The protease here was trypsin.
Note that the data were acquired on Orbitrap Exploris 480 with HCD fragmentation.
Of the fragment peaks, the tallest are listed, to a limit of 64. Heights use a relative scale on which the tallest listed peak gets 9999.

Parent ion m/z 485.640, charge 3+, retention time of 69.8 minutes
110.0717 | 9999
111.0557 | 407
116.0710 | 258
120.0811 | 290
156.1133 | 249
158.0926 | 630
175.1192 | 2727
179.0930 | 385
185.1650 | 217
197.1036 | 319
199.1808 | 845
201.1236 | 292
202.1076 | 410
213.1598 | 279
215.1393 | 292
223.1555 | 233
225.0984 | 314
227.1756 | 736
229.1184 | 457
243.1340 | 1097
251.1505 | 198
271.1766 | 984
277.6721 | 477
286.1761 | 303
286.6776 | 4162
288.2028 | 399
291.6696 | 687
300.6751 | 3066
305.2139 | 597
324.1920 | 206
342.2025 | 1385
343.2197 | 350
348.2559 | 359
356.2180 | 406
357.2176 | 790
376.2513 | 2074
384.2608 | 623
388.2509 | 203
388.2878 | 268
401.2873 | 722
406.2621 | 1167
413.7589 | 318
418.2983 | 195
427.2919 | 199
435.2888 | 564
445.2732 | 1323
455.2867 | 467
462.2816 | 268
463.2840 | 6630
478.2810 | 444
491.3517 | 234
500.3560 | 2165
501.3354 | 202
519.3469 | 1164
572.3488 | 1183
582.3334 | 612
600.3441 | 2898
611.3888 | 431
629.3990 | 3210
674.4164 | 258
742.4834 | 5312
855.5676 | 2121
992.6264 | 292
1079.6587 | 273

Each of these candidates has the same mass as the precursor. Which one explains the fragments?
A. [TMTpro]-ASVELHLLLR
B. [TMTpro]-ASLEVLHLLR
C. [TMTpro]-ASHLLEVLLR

C fits best. Matched b and y ions per candidate: 7 for A, 7 for B and 16 for C.

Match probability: 99%
Fragment matches: 110.07 imm(H); 463.28 b2; 742.48 y6; 629.40 y5; 300.68 b3++; 600.34 b3; 175.12 y1; 500.36 y4; 855.57 y7; 376.25 b1; 342.20 internal-LEV; 445.27 b2-H2O; 572.35 a3; 243.13 internal-LE; 271.18 y2-NH3; 199.18 internal-LL-CO; 357.22 b4++; 227.18 internal-LL; 401.29 y3; 291.67 b3-H2O++; 158.09 y1-NH3; 384.26 y3-NH3; 582.33 b3-H2O; 305.21 cleaved tag; 435.29 a2; 455.29 internal-LLEV; 229.12 internal-EV; 478.28 b6++; 611.39 y5-H2O; 356.22 internal-LLE; 288.20 y2; 348.26 a1; 197.10 internal-SH-CO; 413.76 b5++; 225.10 internal-SH; 201.12 internal-EV-CO; 215.14 internal-LE-CO; 992.63 y8; 213.16 internal-VL; 1079.66 y9; 223.16 internal-HL-CO; 185.17 internal-VL-CO; 324.19 internal-LEV-H2O; 251.15 internal-HL